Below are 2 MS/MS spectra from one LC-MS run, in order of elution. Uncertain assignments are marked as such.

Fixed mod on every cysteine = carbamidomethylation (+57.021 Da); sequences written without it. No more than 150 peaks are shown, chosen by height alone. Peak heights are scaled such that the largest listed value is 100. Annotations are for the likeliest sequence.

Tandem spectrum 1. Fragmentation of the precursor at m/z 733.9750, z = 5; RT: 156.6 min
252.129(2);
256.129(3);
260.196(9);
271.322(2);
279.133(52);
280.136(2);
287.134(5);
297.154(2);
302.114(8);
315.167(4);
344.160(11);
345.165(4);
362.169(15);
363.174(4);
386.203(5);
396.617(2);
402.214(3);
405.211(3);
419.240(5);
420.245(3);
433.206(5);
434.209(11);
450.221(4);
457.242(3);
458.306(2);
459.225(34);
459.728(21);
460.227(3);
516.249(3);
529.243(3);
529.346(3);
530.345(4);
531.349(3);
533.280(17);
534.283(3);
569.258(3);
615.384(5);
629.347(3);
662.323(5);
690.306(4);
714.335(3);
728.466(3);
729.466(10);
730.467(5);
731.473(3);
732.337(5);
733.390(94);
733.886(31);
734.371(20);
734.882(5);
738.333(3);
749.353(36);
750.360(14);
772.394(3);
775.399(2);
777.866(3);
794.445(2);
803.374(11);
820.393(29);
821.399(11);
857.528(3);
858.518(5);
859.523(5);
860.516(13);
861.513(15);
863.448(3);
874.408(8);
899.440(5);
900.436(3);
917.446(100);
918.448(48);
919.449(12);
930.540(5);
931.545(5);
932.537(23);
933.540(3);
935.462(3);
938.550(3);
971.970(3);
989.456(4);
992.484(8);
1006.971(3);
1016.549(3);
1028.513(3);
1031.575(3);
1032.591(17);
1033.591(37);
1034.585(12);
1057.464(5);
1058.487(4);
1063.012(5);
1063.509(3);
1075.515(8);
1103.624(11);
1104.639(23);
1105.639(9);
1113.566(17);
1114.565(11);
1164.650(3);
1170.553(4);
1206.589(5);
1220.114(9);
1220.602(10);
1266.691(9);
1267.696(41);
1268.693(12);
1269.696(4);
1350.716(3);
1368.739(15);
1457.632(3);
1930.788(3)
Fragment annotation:
419.240 y3
533.280 y4
662.323 y5
749.353 y6
820.393 y7
917.446 y8
459.225 y8(2+)
1113.566 y10
315.167 b3
386.203 b4
457.242 b5
772.394 b8
1058.487 b19(2+)
738.333 b20(3+)
1220.114 b22(2+)
402.214 y3-NH3
516.249 y4-NH3
732.337 y6-NH3
803.374 y7-NH3
899.440 y8-H2O
450.221 y8-H2O(2+)
1016.549 y18-NH3(2+)
297.154 b3-H2O
256.129 PAS internal
287.134 SQA internal
420.245 y3 M+1
459.728 y8(2+) M+1
460.227 y8(2+) M+2
534.283 y4 M+1
750.360 y6 M+1
821.399 y7 M+1
900.436 y8-H2O M+1
918.448 y8 M+1
919.449 y8 M+2
1114.565 y10 M+1
Potential peptides: {"VSQAASDLLAYCEAHVREDPLIIPVPASENPFR selected as M+1": "90%"}
Protein's organism: Mus musculus

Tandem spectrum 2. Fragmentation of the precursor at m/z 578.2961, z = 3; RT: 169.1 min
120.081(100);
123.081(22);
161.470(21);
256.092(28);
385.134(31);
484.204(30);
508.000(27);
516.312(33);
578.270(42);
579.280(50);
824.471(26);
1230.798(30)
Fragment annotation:
516.312 y4
256.092 b2
385.134 b3
484.204 b4
120.081 Imm-F
Potential peptides: {"[+26.0157]-NDEVSSLDAFLDLIR": "40%", "other": "60%"}

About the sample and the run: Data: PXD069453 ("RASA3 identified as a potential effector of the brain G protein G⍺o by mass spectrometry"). Taxonomy: Mus musculus. Digestion of the proteins employed trypsin. For these measurements the instrument was Q Exactive Plus and fragmentation was done by HCD.